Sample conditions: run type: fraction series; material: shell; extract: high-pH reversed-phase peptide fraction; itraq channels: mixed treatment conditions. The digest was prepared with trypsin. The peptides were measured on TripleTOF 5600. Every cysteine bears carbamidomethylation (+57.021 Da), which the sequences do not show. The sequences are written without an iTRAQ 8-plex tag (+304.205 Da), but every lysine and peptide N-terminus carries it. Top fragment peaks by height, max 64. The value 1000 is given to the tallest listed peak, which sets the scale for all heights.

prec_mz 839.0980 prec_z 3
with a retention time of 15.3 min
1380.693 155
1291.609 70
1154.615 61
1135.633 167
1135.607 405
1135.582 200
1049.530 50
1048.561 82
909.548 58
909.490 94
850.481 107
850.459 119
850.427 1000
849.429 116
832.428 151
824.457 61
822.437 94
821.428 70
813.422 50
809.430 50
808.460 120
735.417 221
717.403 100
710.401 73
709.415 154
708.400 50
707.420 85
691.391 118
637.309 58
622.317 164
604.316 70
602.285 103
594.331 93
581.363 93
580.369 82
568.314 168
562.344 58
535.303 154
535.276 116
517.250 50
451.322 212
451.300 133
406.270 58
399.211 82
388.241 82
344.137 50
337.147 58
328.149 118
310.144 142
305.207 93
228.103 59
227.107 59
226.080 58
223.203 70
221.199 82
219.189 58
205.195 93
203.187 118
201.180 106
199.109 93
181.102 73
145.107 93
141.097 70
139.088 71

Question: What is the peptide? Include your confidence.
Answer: TESLDPTSSSAPETVEEK (high, 99%)

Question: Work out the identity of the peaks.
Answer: 406.270 [b1], 451.322 [y1], 535.303 [b2], 562.344 [y2-18], 568.314 [y7^2+], 580.369 [y2], 594.331 [a3], 604.316 [b3-18], 691.391 [y3-18], 709.415 [y3], 717.403 [b4-18], 735.417 [b4], 808.460 [y4], 832.428 [b5-18], 850.459 [b5], 1048.561 [b7], 1135.582 [b8], 1135.607 [y7], 1291.609 [b10-18], 1380.693 [b11]